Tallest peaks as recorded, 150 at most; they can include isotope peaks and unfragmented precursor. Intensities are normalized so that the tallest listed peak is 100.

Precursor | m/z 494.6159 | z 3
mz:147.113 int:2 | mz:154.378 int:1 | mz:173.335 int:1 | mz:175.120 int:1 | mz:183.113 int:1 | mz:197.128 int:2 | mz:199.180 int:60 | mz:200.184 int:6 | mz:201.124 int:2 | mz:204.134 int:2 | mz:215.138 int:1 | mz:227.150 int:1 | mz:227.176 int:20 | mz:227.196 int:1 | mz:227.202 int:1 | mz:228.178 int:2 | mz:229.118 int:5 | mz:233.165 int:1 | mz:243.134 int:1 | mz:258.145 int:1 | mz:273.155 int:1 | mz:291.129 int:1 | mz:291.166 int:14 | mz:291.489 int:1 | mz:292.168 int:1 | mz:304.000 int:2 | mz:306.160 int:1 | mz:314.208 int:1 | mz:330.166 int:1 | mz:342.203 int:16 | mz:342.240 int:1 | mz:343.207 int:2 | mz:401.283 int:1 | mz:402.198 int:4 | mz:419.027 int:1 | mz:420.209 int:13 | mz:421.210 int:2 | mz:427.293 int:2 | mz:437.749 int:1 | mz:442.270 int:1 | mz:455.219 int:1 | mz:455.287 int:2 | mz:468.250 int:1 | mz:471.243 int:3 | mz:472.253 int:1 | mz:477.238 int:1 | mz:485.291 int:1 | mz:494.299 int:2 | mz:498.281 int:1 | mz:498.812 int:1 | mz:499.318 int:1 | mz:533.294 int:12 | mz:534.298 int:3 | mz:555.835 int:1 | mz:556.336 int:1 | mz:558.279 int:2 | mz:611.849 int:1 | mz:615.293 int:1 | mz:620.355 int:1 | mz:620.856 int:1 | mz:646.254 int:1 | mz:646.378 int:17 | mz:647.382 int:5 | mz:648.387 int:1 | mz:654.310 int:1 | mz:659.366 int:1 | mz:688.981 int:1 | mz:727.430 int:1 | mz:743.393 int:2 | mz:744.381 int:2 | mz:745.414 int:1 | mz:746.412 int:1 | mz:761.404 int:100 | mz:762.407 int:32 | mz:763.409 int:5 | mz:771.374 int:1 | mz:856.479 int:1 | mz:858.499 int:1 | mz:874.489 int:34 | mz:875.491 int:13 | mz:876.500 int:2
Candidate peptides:
1) ELENLRPLLEQK | 90%
Formula: C65H112N18O21
Calculated mass: 1480.8249 Da
Precursor mass error: +0.6 ppm
Matched intensity: 3%
Protein's organism: Bos taurus
Ion assignments:
y1: 147.113
b2: 243.134
y9^2: 555.835
y10^2: 620.355
y9^2 isotope: 556.336
y10^2 isotope: 620.856
y6: 727.430
y8^2: 498.812
a2: 215.138
y2-17: 258.145
y10-17^2: 611.849
b11-18^2: 659.366
y8^2 isotope: 499.318
y7^2: 442.270
Probably mixed in: ILDLIESGK, 2+, precursor 494.29. Ions: y2 204.134, b2 227.176, y3 291.166, b3 342.203, y4 420.209, b4 455.287, y5 533.294, y6 646.378, y7 761.404, y8 874.489

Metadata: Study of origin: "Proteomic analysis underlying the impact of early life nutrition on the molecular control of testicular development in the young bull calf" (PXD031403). The sample under study is from Bos taurus. The sample: material: testes parenchyma. Protein digestion was performed with trypsin. The mass spectrometer used was Q Exactive, with HCD as the fragmentation method.